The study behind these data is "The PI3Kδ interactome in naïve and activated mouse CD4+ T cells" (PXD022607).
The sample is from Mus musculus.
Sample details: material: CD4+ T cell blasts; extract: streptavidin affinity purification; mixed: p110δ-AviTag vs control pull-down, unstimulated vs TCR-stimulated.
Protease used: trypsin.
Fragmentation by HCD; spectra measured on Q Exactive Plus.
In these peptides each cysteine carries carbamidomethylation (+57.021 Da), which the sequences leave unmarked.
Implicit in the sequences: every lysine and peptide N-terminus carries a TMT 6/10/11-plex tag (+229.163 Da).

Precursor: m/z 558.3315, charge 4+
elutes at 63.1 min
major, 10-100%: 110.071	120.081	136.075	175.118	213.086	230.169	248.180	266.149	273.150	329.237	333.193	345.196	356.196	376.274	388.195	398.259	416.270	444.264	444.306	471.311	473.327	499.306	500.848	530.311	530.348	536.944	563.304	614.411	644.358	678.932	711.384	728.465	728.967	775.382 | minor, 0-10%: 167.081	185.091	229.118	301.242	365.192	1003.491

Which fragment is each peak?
{"y(1)": 376.274, "y(2)": 473.327, "y(3)": 530.348, "y(4)(2+)": 444.306, "y(5)(2+)": 500.848, "y(7)(2+)": 614.411, "y(8)(2+)": 678.932, "y(9)(2+)": 728.465, "b(1)": 329.237, "b(2)": 416.270, "b(3)": 563.304, "b(5)": 775.382, "b(7)": 1003.491, "b(2)-H2O": 398.259, "b(3)-CH4SO": 499.306, "b(5)-CH4SO": 711.384, "a(1)": 301.242, "int(PD-CO)": 185.091, "int(PD)": 213.086, "int(VE)": 229.118, "tag ion": 230.169, "y(9)(2+) 13C": 728.967}

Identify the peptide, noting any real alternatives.
VSM(ox)PDVELNLKGPK
Reliability: confident, 99%
Could also be: none

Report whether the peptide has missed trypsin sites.
1 altogether: after K11.